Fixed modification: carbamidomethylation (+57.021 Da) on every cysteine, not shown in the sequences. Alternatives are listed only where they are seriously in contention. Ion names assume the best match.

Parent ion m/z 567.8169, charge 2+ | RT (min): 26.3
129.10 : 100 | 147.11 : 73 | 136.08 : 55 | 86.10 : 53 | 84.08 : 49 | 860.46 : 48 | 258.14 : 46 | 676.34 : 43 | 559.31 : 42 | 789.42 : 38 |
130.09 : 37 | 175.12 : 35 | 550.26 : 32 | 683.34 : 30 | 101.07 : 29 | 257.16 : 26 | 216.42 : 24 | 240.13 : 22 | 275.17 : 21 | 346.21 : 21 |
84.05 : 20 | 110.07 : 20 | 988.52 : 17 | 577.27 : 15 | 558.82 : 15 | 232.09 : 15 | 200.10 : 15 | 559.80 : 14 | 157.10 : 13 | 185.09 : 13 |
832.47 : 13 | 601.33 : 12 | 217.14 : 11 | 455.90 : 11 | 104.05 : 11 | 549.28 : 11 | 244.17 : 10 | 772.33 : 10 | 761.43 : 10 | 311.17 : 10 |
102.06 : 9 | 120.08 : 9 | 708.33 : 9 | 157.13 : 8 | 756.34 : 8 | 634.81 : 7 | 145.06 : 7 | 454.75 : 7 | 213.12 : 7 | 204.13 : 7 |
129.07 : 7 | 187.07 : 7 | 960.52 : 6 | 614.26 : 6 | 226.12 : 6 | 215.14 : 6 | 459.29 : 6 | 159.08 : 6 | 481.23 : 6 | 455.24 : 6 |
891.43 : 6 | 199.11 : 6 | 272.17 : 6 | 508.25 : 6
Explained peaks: 84.05 Imm-E-H2O; 84.08 Imm-K-NH3; 86.10 Imm-L/I; 101.07 a1; 102.06 Imm-E; 129.10 y1-H2O; 130.09 y1-NH3; 136.08 Imm-Y; 147.11 y1; 200.10 int(AQ); 257.16 y2-H2O; 258.14 y2-NH3; 275.17 y2; 346.21 y3; 459.29 y4; 549.28 a4; 559.31 p-NH3++; 577.27 b4; 676.34 b5; 761.43 a6; 789.42 b6; 832.47 a7; 860.46 b7; 960.52 a8; 988.52 b8
Proposed sequence: QRYEVLAQK (near certain, 99%)
Error: -0.1 ppm; Backbone bonds with an ion: 5 of 8; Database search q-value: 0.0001; Source protein: Keratin, type I cytoskeletal 20 (Krt20, Q9D312); Location: 251-259

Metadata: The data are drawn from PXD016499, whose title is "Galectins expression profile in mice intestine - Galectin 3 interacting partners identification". The sample originates from Mus musculus. Digestion was done with trypsin. Frag. method: HCD.